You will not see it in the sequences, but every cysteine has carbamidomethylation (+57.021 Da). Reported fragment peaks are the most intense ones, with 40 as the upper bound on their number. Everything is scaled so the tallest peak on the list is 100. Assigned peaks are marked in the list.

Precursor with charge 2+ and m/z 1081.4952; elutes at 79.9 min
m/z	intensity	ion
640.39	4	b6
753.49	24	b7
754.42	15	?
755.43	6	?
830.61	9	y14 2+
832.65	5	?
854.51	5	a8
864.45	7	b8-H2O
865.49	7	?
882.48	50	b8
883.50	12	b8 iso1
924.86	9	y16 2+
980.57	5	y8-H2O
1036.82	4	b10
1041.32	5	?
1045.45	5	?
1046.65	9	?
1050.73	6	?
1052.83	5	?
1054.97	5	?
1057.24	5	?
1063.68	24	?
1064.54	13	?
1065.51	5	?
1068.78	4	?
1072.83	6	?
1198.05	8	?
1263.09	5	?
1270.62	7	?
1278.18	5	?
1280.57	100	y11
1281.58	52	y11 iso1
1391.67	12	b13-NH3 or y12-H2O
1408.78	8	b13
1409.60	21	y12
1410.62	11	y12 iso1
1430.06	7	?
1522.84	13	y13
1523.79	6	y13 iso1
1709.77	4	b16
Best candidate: SNLTSHLEPGQEDTAEFMR
Assignment confidence: secure
Other contenders: none in contention
Elemental formula: C90H140N26O34S; Precursor error: +0.6 ppm; Cleavages seen: 8 of 18; Measured neutral mass: 2160.976 Da; Order not shown by the fragments: S1-L3, T4-S5, P9-G10, Q11-D13, T14-E16, F17-R19

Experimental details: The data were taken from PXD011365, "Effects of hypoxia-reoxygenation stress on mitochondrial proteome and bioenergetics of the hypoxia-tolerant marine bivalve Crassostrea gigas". The sample is from Magallana gigas. Recorded for this sample: material: gill mitochondria; extract: phosphoprotein-enriched mitochondrial proteins. Protease for the digest: trypsin. Ion dissociation was performed by CID. Fragment m/z values are accurate only to about 0.5.